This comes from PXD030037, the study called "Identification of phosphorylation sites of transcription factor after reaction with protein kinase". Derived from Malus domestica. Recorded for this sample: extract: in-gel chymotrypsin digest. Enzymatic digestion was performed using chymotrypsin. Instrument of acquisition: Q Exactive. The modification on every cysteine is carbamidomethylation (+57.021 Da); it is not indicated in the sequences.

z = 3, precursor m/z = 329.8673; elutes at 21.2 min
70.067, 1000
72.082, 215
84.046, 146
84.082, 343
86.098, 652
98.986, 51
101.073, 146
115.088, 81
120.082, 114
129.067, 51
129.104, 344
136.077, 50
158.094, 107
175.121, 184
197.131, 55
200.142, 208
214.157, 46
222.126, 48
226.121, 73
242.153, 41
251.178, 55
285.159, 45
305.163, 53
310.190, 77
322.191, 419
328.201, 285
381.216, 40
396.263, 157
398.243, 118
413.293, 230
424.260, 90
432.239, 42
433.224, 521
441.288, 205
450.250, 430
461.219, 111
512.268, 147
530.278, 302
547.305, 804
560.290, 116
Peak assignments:
- y1 +R, 175.12
- y2 +F, 322.19
- y3 +Q, 450.25
- y4 +P, 547.31
- b2 +AK, 200.14
- b3 +Q, 328.20
- b4 +L, 441.29
- y1-NH3, 158.09
- y2-NH3, 305.16
- y3-H2O, 432.24
- y3-NH3, 433.22
- y4-NH3, 530.28
- b3-H2O, 310.19
- b4-NH3, 424.26
- a4, 413.29
- int(QL-CO), 214.16
- int(PQ), 226.12
- int(QL), 242.15
- immonium P, 70.07
- immonium Q-NH3, 84.05
- immonium K-NH3, 84.08
- immonium L/I, 86.10
- immonium Q, 101.07
- immonium F, 120.08
Possible sequences:
1. AKQLPQFR (0.99)
Mods: none
Elemental formula: C45H74N14O11
Theoretical neutral mass: 986.5661 Da
Precursor mass error: +14.1 ppm
Cleavages seen: 6 of 7
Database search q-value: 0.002
Observed mass: 986.580 Da
Order taken from the database: A1-K2